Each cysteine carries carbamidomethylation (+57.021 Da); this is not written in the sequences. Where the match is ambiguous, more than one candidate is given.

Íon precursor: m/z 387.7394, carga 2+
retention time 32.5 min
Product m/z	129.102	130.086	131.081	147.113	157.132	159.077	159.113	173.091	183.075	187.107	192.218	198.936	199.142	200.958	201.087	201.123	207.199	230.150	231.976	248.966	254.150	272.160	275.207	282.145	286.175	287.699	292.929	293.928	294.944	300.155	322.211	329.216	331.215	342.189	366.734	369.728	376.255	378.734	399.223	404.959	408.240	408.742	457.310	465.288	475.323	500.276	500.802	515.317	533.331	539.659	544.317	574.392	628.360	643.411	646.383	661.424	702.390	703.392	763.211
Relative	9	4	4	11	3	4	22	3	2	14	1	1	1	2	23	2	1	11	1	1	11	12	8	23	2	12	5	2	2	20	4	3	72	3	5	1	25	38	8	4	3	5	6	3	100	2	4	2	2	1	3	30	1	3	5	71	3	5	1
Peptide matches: {"(ac)-ASVVTKK": "99%"}
PTMs: acetylation on the N-terminus
Calculated monoisotopic mass: 773.4647 Da
Explained intensity: 86%
Cleavages seen: 6 of 6
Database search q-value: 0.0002
Species: Schizosaccharomyces pombe
Fragment ions: y1-H2O at 129.10 | y1-NH3 at 130.09 | y1 at 147.11 | internal SV-CO at 159.11 | a2 at 173.09 | b2-H2O at 183.08 | internal SV at 187.11 | internal VV at 199.14 | b2 at 201.09 | internal VT at 201.12 | internal TK at 230.15 | a3 at 272.16 | y2 at 275.21 | b3-H2O at 282.15 | internal SVV at 286.18 | y5²⁺ at 287.70 | b3 at 300.16 | y6-H2O²⁺ at 322.21 | internal VTK at 329.22 | y6²⁺ at 331.22 | y3 at 376.26 | p-H2O²⁺ at 378.73 | b4 at 399.22 | y4-H2O at 457.31 | y4 at 475.32 | b5 at 500.28 | y5 at 574.39 | b6 at 628.36 | y6-H2O at 643.41 | y6 at 661.42

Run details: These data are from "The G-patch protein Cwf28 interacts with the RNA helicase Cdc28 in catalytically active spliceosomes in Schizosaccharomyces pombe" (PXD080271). In terms of species, the sample is from Schizosaccharomyces pombe. Sample conditions: strain: h- cwf28-TAP::KanMX4; genotype: Cwf28 C-terminally TAP-tagged; material: tandem affinity purification eluate from cells; treatment: bait: Cwf28-TAP; medium: YE + 5S, 32 °C; extract: tandem affinity purification, tryptic digest. The enzyme used for digestion was trypsin. Fragmentation: HCD; instrument: LTQ Orbitrap Elite.